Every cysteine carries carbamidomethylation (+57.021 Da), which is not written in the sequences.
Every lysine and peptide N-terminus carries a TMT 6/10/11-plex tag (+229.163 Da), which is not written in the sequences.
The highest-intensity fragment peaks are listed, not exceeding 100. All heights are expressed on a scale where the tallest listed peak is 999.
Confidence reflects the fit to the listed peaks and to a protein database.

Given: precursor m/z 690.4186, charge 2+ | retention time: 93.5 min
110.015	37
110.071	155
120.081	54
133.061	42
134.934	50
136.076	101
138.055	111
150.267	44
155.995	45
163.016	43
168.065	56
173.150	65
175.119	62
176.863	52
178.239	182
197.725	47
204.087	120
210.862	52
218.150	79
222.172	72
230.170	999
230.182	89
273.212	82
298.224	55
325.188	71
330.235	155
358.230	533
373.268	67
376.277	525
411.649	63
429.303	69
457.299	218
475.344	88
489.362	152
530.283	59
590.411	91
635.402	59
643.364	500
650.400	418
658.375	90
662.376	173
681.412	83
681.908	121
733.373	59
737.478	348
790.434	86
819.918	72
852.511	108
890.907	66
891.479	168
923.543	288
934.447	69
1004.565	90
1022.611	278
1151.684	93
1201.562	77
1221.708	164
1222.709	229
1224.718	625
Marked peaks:
ion	m/z
y1 +K	376.277
y2 +L	489.362
y3 +T	590.411
y4 +F	737.478
y5 +D	852.511
y6 +A	923.543
y7 +V	1022.611
b1 +Q	358.230
b2 +V	457.299
b4 +AD	643.364
b5 +F	790.434
b6 +T	891.479
b7 +L	1004.565
a1	330.235
a2	429.303
precursor-H2O²⁺	681.412
precursor-NH3²⁺	681.908
immonium F	120.081
intact tag	230.170
Likeliest peptide: QVADFTLK
Posterior probability: 0.99
Mods: only the fixed ones
Formula: C58[13C]8H108N12[15N]2O17
Calculated monoisotopic mass: 1378.8226 Da
Precursor error: +0.0 ppm
Explained intensity: 54%
Cleavages seen: 7 of 7
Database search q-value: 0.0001
Protein: Nicotinate-nucleotide pyrophosphorylase [carboxylating] (QPRT, A0ABI8AAB2)
Protein positions: 195-202
Organism: Felis catus
Observed mass: 1378.823 Da
Order not shown by the fragments: none

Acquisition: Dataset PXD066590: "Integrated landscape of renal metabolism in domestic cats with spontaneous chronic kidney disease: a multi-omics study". The sample was sourced from Felis catus. Recorded for this sample: material: kidney medulla. Protease: trypsin. MS used: Orbitrap Fusion Lumos.